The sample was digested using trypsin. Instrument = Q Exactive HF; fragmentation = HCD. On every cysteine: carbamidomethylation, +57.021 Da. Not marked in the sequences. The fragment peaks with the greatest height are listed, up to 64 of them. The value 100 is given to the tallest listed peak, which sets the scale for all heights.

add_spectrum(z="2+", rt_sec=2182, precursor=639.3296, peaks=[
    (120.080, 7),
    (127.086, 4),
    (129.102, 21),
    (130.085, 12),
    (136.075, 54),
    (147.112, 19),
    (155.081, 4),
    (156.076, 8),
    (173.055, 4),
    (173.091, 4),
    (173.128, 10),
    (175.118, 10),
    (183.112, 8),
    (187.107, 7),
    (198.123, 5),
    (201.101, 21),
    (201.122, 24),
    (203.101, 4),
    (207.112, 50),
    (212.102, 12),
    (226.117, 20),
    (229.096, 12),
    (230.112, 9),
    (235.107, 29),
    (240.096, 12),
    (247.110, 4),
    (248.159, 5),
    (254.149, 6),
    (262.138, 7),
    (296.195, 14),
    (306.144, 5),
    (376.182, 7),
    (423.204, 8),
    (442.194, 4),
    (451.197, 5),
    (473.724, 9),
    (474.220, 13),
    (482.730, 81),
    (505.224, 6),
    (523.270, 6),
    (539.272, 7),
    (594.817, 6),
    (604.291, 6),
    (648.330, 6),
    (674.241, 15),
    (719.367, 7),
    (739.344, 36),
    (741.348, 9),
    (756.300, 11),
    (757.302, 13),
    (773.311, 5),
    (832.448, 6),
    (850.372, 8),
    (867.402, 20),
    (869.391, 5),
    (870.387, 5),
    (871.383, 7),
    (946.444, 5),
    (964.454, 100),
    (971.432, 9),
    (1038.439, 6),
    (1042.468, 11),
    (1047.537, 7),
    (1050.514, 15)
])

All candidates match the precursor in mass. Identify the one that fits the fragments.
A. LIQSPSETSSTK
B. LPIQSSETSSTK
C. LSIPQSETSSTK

C fits best.

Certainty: 0.99
Annotated peaks: 129.10 y1-18, 130.09 y1-17, 147.11 y1, 173.13 a2, 183.11 b2-18, 198.12 int(PQ-28), 201.12 b2, 226.12 int(PQ), 248.16 y2, 296.20 b3-18, 442.19 int(PQSE), 473.72 y9-18^2, 474.22 y9-17^2, 482.73 y9^2, 523.27 y5, 539.27 y10^2, 739.34 y7, 850.37 y8-17, 867.40 y8, 946.44 y9-18, 964.45 y9